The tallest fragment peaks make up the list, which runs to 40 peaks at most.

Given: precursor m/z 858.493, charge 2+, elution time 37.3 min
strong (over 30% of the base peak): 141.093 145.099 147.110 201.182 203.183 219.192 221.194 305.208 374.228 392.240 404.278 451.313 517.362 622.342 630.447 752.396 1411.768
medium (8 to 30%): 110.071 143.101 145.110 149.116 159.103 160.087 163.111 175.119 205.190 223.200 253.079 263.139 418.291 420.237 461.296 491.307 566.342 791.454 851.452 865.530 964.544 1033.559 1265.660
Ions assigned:
305.21	tag ion
392.24	b1
451.31	y1
491.31	b2
566.34	y2
752.40	b4
851.45	b5
865.53	y5
964.54	b6
1033.56	b7-H2O
1265.66	b9
Leading candidate: [iTRAQ8plex]-SVTC[Carbamidomethyl]VLSVDK[iTRAQ8plex] 0.99
Molecular formula: C60[13C]14H130N18[15N]2O23S
Calculated mass: 1714.9749 Da
Intensity explained: 27%
Bonds covered: 7 of 9
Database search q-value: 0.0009

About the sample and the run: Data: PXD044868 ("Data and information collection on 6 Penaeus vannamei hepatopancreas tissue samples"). Sampled organism(s): Penaeus vannamei. The sample was digested using trypsin. Measured on Q Exactive HF.